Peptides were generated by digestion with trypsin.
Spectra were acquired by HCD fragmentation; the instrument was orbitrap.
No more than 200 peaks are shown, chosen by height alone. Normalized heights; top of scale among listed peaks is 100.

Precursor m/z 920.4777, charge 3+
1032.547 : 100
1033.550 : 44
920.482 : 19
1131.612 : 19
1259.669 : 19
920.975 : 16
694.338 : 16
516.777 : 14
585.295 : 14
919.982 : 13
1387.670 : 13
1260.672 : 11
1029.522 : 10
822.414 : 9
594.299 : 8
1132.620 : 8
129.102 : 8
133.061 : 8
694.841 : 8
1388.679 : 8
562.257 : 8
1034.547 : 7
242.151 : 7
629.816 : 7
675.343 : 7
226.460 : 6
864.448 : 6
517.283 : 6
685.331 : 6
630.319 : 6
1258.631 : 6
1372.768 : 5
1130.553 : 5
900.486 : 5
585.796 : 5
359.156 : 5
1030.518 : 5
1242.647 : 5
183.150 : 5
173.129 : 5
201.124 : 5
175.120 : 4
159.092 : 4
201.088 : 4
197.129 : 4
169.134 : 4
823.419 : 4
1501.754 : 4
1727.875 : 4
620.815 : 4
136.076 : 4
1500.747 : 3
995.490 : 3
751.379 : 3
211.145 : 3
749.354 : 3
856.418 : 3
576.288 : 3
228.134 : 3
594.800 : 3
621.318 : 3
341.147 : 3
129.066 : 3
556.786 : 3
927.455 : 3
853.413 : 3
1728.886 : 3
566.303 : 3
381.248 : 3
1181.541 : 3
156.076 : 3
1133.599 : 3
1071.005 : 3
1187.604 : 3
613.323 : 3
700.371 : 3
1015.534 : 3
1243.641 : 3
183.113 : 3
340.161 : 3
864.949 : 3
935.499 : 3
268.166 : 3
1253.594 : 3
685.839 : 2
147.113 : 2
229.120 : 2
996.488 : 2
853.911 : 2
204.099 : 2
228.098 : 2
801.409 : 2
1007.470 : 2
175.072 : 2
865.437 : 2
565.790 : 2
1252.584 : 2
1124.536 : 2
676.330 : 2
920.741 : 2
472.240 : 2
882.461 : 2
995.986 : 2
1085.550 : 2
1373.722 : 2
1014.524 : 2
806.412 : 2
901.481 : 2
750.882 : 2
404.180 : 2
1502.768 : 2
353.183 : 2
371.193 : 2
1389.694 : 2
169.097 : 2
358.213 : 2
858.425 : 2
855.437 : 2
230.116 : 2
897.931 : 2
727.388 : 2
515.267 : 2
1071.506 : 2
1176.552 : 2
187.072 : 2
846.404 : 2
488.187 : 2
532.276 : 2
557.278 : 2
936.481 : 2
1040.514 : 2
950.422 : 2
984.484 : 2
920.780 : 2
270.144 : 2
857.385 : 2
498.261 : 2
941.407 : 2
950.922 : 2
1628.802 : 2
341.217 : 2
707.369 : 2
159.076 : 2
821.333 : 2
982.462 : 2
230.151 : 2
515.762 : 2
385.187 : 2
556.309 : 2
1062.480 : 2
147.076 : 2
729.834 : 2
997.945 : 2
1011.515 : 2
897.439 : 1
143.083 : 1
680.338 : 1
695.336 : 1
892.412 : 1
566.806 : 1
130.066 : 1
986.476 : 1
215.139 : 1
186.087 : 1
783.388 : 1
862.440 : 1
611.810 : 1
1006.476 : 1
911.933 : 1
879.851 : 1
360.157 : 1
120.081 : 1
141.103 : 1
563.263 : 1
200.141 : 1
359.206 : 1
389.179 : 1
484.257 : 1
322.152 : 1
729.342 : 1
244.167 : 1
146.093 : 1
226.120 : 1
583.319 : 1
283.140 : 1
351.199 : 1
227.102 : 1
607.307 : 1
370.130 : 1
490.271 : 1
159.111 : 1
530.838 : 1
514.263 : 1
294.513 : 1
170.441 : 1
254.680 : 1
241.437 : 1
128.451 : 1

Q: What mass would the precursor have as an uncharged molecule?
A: 2758.411 Da, found by subtracting 1.00728 from the m/z and multiplying the difference by 3.

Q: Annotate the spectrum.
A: y1 +R at 175.120 | y5 at 562.257 | y6 +I at 675.343 | y7 +F at 822.414 | y8 +L at 935.499 | y9 +P at 1032.547 | y9(2+) at 516.777 | y10 +V at 1131.612 | y10(2+) at 566.303 | y11 +Q at 1259.669 | y12 +I at 1372.768 | b2 +SS at 175.072 | b5 +AGT at 404.180 | b6 +K at 532.276 | b8 +PA at 700.371 | b9 +T at 801.409 | b10 +V at 900.486 | b11 +E at 1029.522 | b11(2+) at 515.267 | b12 +T at 1130.553 | b12(2+) at 565.790 | b13 +G at 1187.604 | b13(2+) at 594.299 | b14 +A at 1258.631 | b14(2+) at 629.816 | b15 +E at 1387.670 | b15(2+) at 694.338 | b16 +I at 1500.747 | b16(2+) at 750.882 | b17 +Q at 1628.802 | b18 +V at 1727.875 | b18(2+) at 864.448 | y9-H2O at 1014.524 | y9-NH3 at 1015.534 | y11-NH3 at 1242.647 | b3-H2O at 228.098 | b6-H2O at 514.263 | b9-H2O at 783.388 | b10-H2O at 882.461 | b11-H2O at 1011.515 | b12-H2O(2+) at 556.786 | b12-NH3(2+) at 557.278 | b13-H2O(2+) at 585.295 | b14-H2O(2+) at 620.815 | b15-H2O(2+) at 685.331 | b17-NH3(2+) at 806.412 | b18-H2O(2+) at 855.437 | a2 at 147.076 | parent(3+) at 920.482 | internal-AG at 129.066 | internal-PA-CO at 141.103 | internal-SA at 159.076 | internal-PA at 169.097 | internal-VP-CO at 169.134 | internal-TV-CO at 173.129 | internal-TV-H2O at 183.113 | internal-PL-CO at 183.150 | internal-VP at 197.129 | internal-QV-CO at 200.141 | internal-AE at 201.088 | internal-TV at 201.124 | internal-PL at 211.145 | internal-QV at 228.134 | internal-VE at 229.120 | internal-AGT at 230.116 | internal-TK at 230.151 | internal-IQ at 242.151 | internal-PAT at 270.144 | internal-IQV at 341.217 | internal-EIQ-H2O at 353.183 | internal-PLF at 358.213 | internal-ETGA at 359.156 | internal-EIQ at 371.193 | F immonium at 120.081 | internal-ETGA isotope at 360.157 | y9(2+) isotope at 517.283 | y5 isotope at 563.263 | y10(2+) isotope at 566.806 | b13-H2O(2+) isotope at 585.796 | b13(2+) isotope at 594.800 | b14-H2O(2+) isotope at 621.318 | b14(2+) isotope at 630.319 | b15(2+) isotope at 694.841 | b15(2+) 2nd isotope at 695.336 | b16(2+) isotope at 751.379 | y7 isotope at 823.419 | b18(2+) isotope at 864.949 | b11 isotope at 1030.518 | y9 isotope at 1033.550 | y9 2nd isotope at 1034.547 | y10 isotope at 1132.620 | y11-NH3 isotope at 1243.641 | y11 isotope at 1260.672 | b15 isotope at 1388.679 | b15 2nd isotope at 1389.694 | b16 isotope at 1501.754 | b16 2nd isotope at 1502.768 | b18 isotope at 1728.886

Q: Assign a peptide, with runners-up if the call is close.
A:
1. SSAGTKPATVETGAEIQVPLFINTGDR (99%)

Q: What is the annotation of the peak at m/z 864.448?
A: It is b18(2+) at m/z 864.448: the first 18 residues (SSAGTKPATVETGAEIQV), charge 2+.

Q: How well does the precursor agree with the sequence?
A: Against the calculated m/z of 920.4785, the error is -0.9 ppm.